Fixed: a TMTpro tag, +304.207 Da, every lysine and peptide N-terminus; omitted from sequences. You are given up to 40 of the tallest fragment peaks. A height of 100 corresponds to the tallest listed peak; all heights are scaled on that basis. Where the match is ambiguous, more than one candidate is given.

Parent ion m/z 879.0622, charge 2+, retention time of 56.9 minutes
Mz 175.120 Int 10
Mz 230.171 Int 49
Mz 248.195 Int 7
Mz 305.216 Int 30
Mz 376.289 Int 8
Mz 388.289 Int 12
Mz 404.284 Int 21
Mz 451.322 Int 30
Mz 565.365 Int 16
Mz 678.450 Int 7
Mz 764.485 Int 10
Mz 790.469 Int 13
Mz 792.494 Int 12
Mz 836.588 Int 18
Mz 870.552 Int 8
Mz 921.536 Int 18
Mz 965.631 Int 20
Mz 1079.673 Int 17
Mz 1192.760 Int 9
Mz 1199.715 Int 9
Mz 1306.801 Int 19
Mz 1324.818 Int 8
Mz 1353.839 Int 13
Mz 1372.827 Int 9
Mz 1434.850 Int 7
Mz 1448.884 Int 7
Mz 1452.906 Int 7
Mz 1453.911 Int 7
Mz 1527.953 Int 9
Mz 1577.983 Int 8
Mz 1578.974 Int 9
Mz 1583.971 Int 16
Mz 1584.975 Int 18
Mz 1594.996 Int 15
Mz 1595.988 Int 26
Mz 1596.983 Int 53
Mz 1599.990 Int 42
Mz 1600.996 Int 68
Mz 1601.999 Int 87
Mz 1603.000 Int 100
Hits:
* VKENLNK (0.99)
PTMs: only the fixed ones; Calculated mass: 1756.1029 Da; Matched intensity: 29%; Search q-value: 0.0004; Protein match: FMR1-interacting protein NUFIP2 (Nufip2, Q5F2E7); Position in protein: 362-368; Order taken from the database: none
Peak assignments: {"cleaved tag": 305.216, "y1+": 451.322, "b1+": 404.284, "b3+": 965.631, "b6+": 1306.801, "y5+": 921.536, "b2+": 836.588, "b4+": 1079.673, "y2+": 565.365, "y6+": 1353.839, "y4+": 792.494, "b5+": 1192.760, "a1+": 376.289, "p-NH3++": 870.552, "y3+": 678.450}

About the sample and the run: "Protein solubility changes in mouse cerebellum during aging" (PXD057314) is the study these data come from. Species sampled: Mus musculus. Sample details: run type: fraction series; material: cerebellum; fraction: 20. For digestion, trypsin was used. These are HCD spectra acquired on Orbitrap Exploris 480.